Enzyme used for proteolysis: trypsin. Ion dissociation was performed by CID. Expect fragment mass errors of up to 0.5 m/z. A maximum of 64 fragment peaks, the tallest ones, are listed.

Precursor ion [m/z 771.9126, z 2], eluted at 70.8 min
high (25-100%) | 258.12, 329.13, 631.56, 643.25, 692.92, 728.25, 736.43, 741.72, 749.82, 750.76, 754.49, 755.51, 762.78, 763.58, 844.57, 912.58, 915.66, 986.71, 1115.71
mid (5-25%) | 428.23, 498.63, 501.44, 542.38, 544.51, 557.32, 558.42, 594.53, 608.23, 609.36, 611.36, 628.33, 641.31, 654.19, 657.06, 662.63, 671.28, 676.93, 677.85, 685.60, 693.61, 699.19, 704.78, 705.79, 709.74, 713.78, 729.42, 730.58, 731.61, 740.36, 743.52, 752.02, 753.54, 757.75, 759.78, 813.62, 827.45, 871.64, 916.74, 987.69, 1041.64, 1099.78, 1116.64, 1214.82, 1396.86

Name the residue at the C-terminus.
That is lysine (K).

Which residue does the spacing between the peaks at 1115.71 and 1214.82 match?
The spacing comes out at 99.11. That corresponds to valine (V), residue mass 99.07.

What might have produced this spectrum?
(+43.01)-DVAVEAANVSQIRK [fairly high]

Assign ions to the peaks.
  544.51 y4
  631.56 y5 +S
  730.58 y6 +V
  844.57 y7 +N
  915.66 y8 +A
  986.71 y9 +A
  1115.71 y10 +E
  558.42 y10++
  1214.82 y11 +V
  608.23 y11++
  692.92 y13++ +VA
  258.12 b2 +(+43.01)-DV
  329.13 b3 +A
  428.23 b4 +V
  557.32 b5 +E
  628.33 b6 +A
  813.62 b8 +AN
  912.58 b9 +V
  1396.86 b13
  762.78 parent-H2O++
  916.74 y8 isotope
  987.69 y9 isotope
  1116.64 y10 isotope

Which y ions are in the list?
y4, y5, y6, y7, y8, y9, y10, y11 and y13.